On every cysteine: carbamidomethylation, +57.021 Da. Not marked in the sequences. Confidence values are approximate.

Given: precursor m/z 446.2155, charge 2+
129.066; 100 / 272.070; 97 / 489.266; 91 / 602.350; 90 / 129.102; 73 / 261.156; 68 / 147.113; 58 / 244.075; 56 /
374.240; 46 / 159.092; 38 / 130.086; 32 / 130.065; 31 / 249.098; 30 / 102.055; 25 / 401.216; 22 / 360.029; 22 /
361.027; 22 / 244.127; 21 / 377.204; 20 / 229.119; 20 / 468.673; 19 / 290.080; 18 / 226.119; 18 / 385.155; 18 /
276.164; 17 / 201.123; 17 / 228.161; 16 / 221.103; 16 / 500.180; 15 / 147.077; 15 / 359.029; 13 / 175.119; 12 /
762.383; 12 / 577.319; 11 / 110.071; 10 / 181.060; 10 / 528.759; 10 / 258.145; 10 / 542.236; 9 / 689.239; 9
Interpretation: ECLDLNK - 0.99
PTMs: only the fixed ones
Molecular formula: C36H62N10O14S
Monoisotopic mass: 890.4168 Da
Mass error: -0.4 ppm
Intensity explained: 57%
Bonds covered: 6 of 6
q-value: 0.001
Neutral mass: 890.416 Da
Peak labels:
- a1, 102.055
- y1-H2O, 129.102
- y1-NH3, 130.086
- y1, 147.113
- int(LD-CO), 201.123
- int(LD), 229.119
- y2-NH3, 244.127
- y2, 261.156
- b2-H2O, 272.070
- b2, 290.080
- y3, 374.240
- b3-H2O, 385.155
- y4, 489.266
- b4-H2O, 500.180
- y5, 602.350
- y6, 762.383

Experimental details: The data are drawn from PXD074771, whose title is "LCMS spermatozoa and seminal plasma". The sample is from Equus caballus. The sample: material: spermatozoa (semen pellet). The peptides come from proteins digested with trypsin. For these measurements the instrument was Q Exactive HF and fragmentation was done by HCD.